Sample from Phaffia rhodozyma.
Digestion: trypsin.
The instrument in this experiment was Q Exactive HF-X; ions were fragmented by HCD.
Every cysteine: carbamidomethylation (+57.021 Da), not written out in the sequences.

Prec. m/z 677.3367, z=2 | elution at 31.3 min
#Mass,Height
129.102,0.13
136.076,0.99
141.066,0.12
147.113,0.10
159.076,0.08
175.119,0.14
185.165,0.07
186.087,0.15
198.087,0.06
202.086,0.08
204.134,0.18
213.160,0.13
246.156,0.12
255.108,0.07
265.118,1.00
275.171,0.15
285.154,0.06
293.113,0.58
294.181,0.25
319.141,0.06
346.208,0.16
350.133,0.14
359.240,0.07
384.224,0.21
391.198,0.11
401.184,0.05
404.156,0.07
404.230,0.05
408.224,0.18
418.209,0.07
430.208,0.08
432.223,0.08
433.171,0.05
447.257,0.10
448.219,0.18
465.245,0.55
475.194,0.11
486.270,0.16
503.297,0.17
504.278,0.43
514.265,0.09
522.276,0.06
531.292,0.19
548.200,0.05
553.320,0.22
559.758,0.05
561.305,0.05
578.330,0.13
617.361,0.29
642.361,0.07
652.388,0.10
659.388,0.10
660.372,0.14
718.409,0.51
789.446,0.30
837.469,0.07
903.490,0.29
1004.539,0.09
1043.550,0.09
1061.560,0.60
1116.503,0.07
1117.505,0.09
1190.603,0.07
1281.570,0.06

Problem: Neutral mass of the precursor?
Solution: Subtract 1.00728 from the m/z and multiply the result by 2: 1352.659 Da.

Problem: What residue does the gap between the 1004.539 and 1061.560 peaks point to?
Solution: The separation is 57.021, consistent with glycine (G) at residue mass 57.021.

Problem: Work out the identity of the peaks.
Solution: 147.113 y1 +K, 204.134 y2 +G, 275.171 y3 +A, 346.208 y4 +A, 447.257 y5 +T, 504.278 y6 +G, 617.361 y7 +L, 718.409 y8 +T, 789.446 y9 +A, 903.490 y10 +N, 1004.539 y11 +T, 1061.560 y12 +G, 1190.603 y13 +E, 293.113 b2 +YE, 350.133 b3 +G, 129.102 y1-H2O, 486.270 y6-H2O, 1043.550 y12-H2O, 522.276 y12-H2O^2+, 433.171 b4-H2O, 548.200 b5-NH3, 265.118 a2, 141.066 internal GT-H2O, 159.076 internal GT, 186.087 internal NA, 136.076 immonium Y

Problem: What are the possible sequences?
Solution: YEGTNATLGTAAGK
ID confidence: 99%